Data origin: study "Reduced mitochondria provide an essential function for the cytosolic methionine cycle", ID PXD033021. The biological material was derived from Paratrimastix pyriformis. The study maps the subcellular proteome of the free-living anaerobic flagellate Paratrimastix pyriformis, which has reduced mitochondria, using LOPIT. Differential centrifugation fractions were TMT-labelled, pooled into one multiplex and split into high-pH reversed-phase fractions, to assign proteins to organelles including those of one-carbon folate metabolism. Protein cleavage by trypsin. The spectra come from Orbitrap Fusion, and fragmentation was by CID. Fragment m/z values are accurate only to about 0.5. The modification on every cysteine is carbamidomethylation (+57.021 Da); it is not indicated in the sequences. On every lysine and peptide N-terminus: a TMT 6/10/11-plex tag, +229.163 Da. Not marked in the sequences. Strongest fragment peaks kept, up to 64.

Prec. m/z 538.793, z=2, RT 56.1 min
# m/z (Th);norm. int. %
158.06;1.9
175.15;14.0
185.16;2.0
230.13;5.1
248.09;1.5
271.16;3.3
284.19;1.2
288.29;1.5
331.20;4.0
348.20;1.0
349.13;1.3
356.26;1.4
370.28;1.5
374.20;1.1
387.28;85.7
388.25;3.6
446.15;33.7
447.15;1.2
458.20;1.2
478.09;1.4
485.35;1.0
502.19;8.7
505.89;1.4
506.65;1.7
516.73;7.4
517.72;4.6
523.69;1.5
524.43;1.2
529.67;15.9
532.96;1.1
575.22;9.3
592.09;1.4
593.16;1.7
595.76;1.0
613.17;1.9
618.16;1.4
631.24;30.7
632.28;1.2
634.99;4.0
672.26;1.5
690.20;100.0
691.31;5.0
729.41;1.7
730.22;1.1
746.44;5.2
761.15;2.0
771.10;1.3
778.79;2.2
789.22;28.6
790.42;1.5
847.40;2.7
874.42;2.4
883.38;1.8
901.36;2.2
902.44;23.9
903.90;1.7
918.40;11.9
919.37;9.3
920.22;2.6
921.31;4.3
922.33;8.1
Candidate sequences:
1. TDEDVLR (confidence 0.99)
Mods: only the fixed ones | Elemental formula: C42[13C]4H78N11[15N]O17 | From protein: Endoplasmic reticulum-Golgi intermediate compartment protein 3 (PAPYR_286, A0ABQ8UZP4) | Protein's organism: Paratrimastix pyriformis | Neutral mass: 1075.571 Da
Annotation: 690.20 b4, 387.28 y3, 446.15 b2, 631.24 y5, 789.22 b5, 902.44 b6, 529.67 parent-H2O++, 175.15 y1, 575.22 b3, 502.19 y4, 746.44 y6, 691.31 b4 M+1, 331.20 b1, 388.25 y3 M+1, 271.16 y2-NH3, 874.42 a6, 632.28 y5 M+1, 447.15 b2 M+1